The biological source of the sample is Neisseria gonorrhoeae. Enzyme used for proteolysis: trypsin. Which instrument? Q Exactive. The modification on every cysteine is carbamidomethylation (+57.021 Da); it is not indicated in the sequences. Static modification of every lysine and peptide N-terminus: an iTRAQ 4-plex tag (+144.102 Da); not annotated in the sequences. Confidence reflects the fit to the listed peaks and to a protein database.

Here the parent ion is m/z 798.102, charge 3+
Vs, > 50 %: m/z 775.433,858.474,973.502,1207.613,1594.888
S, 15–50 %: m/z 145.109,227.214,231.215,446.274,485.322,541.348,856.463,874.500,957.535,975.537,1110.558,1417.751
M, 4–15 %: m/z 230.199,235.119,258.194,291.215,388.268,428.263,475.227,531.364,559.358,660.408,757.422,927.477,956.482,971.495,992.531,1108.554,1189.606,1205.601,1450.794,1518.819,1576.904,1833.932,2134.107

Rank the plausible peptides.
ITSITDVTPLPHN(+0.98)GCRPPK
Posterior probability: 99%
Other candidates: none found

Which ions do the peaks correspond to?
145.109 -> whole tag, 230.199 -> a1, 235.119 -> internal PH, 258.194 -> b1, 291.215 -> y1, 388.268 -> y2, 428.263 -> b3-H2O, 446.274 -> b3, 485.322 -> y3, 531.364 -> a4, 541.348 -> b4-H2O, 559.358 -> b4, 660.408 -> b5, 757.422 -> b6-H2O, 775.433 -> b6, 858.474 -> y6, 874.500 -> b7, 956.482 -> y7-NH3, 957.535 -> b8-H2O, 973.502 -> y7, 1110.558 -> y8, 1207.613 -> y9, 1417.751 -> y11, 1833.932 -> y15